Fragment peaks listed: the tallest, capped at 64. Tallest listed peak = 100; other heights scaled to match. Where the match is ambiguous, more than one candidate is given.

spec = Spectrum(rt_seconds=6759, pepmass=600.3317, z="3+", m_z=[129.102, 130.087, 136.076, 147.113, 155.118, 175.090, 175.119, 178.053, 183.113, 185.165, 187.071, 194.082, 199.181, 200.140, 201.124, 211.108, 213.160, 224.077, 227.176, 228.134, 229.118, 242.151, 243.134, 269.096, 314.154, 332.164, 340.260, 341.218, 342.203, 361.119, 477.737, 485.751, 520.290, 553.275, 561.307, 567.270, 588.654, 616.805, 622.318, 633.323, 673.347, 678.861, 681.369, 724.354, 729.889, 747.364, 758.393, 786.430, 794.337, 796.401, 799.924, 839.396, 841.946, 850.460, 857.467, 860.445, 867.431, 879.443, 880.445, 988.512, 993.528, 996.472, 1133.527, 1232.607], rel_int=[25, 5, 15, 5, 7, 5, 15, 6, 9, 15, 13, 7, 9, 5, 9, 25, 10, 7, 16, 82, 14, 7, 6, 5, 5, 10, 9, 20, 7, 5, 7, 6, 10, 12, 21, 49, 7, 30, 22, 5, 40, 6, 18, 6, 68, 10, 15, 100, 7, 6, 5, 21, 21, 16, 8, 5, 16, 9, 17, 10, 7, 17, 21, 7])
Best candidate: VQILLVHEADKGSFSR
Reliability: secure, 99%
Elemental formula: C80H131N23O24; Monoisotopic mass: 1797.9737 Da; Precursor mass error: -0.3 ppm; Share of listed intensity explained: 65%; Bonds covered: 12 of 15; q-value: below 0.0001; From protein: Dual 3',5'-cyclic-AMP and -GMP phosphodiesterase 11 (Pde11, Q9VJ79); Position in protein: 625-640; Observed mass: 1797.973 Da; Order not fixed by the main ion series: G12-S15
What each peak is: 175.119 y1, 553.275 y5, 681.369 y6, 796.401 y7, 867.431 y8, 996.472 y9, 1133.527 y10, 567.270 y10²⁺, 1232.607 y11, 616.805 y11²⁺, 673.347 y12²⁺, 729.889 y13²⁺, 786.430 y14²⁺, 850.460 y15²⁺, 228.134 b2, 341.218 b3, 841.946 y15-NH3²⁺, 211.108 b2-NH3, 200.140 a2, 185.165 LV-CO internal, 187.071 AD internal, 199.181 IL-CO internal, 213.160 LV internal, 227.176 IL internal, 242.151 QI internal, 340.260 ILL internal

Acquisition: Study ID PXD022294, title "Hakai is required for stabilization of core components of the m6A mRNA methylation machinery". Organism: Drosophila melanogaster. Conditions of this sample: strain: S2R+; material: cells; genotype: control knockdown (lacZ dsRNA). Peptides were produced with trypsin as the protease. The fragmentation method was HCD, and the measurements were made on Q Exactive Plus.